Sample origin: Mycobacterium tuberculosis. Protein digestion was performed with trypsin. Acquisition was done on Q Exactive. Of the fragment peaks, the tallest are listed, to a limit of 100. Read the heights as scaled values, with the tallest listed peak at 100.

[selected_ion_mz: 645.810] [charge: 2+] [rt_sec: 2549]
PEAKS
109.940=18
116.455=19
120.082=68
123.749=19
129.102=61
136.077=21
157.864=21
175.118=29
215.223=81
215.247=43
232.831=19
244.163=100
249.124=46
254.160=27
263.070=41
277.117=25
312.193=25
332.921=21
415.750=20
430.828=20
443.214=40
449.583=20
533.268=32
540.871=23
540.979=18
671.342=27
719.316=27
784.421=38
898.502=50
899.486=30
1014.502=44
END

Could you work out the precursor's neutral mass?
A neutral mass of 1289.605 Da follows from (m/z − 1.00728) × 2.

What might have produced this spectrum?
FETELLDHMR
Probability: 0.99

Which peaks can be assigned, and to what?
120.08 = immonium F, 175.12 = y_1, 249.12 = a_2, 277.12 = b_2, 443.21 = y_3, 671.34 = y_5, 784.42 = y_6, 1014.50 = y_8

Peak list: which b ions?
b2.